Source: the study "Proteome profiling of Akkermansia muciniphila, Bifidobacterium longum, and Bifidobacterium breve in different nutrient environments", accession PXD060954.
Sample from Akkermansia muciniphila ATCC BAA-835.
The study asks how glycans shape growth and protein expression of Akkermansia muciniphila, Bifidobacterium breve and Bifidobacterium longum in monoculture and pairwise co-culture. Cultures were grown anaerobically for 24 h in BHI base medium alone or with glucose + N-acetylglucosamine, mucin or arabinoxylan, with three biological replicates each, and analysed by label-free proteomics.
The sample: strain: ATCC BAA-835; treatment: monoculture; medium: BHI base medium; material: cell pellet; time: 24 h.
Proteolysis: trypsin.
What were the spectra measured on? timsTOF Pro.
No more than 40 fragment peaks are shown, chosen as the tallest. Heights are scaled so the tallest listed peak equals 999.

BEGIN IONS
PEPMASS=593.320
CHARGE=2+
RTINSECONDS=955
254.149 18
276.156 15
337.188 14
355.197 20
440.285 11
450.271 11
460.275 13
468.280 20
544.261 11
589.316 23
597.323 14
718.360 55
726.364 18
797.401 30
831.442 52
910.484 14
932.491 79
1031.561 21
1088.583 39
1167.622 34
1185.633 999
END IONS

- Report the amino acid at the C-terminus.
  K, that is, lysine.

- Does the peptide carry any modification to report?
  No.

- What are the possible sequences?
  * PGVTLEEAIEK, probability 99%

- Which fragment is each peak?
  276.156 y2; 460.275 y4; 589.316 y5; 718.360 y6; 831.442 y7; 932.491 y8; 1031.561 y9; 1088.583 y10; 254.149 b3; 355.197 b4; 468.280 b5; 597.323 b6; 726.364 b7; 797.401 b8; 910.484 b9; 337.188 b4-H2O; 450.271 b5-H2O; 440.285 a5; 1185.633 parent